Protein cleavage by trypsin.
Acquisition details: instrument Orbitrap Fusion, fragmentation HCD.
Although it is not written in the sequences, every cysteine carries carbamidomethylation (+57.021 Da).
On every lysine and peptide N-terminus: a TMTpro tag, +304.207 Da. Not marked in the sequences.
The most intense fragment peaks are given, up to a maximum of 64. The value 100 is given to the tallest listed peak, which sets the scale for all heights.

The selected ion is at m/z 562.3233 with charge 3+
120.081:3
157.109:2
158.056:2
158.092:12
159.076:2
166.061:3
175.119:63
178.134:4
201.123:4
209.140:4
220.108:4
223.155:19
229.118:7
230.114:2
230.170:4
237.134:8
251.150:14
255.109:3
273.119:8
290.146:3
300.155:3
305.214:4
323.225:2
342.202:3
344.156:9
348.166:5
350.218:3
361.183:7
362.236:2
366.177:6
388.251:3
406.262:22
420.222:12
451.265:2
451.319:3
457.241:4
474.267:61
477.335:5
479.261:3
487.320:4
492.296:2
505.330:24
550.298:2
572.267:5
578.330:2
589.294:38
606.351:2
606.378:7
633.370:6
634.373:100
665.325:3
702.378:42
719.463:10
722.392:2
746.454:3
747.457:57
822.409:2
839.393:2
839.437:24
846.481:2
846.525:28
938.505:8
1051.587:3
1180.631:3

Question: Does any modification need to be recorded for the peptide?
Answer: No modifications to list.

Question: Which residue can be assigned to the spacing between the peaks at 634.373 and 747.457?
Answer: Gap: 113.084 | Match: leucine or isoleucine (L/I) | Residue mass: 113.084

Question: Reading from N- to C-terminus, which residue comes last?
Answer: Residue: arginine (R).

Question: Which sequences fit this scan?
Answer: TVEIVHIDIADR (99%)

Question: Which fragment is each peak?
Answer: 157.109 y1-H2O, 158.092 y1-NH3, 175.119 y1, 201.123 int(VE-CO), 209.140 int(VH-CO), 223.155 int(HI-CO), 229.118 int(VE), 237.134 int(VH), 251.150 int(HI), 273.119 y2-NH3, 290.146 y2, 300.155 int(DIA), 305.214 tag ion, 342.202 int(VEI), 344.156 y3-NH3, 350.218 int(IVH), 361.183 y3, 366.177 int(HID), 406.262 b1, 420.222 y7++, 457.241 y4-NH3, 474.267 y4, 477.335 a2, 479.261 int(EIVH), 487.320 b2-H2O, 492.296 b6++, 505.330 b2, 572.267 y5-NH3, 589.294 y5, 606.351 b8++, 606.378 a3, 634.373 b3, 702.378 y6, 719.463 a4, 747.457 b4, 822.409 y7-NH3, 839.437 y7, 846.525 b5, 938.505 y8, 1051.587 y9, 1180.631 y10

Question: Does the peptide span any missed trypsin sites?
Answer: It has none.